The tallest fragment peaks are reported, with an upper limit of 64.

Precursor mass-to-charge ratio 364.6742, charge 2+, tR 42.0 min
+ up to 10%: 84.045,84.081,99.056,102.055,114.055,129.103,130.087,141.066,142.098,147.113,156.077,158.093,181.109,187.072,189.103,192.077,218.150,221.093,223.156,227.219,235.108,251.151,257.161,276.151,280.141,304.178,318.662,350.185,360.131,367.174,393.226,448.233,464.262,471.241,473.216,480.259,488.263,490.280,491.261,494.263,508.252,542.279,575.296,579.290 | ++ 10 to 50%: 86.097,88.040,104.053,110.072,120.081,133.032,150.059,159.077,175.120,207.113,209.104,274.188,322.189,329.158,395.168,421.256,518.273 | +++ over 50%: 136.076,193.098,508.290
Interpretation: DAAHLAM, 0.45
Neutral mass: 727.334 Da
Fragment matches:
86.10,imm L/I
88.04,a1
104.05,imm M
110.07,imm H
150.06,y1
159.08,a2
187.07,b2
221.09,y2
280.14,int. AAH
322.19,int. AHL
367.17,a4
393.23,int. AAHL
395.17,b4
471.24,y4
480.26,a5
508.25,b5
542.28,y5
579.29,b6

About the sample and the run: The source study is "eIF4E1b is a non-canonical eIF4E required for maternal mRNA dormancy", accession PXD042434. This sample is of Danio rerio origin. Enzyme used for proteolysis: trypsin. Fragmented by HCD.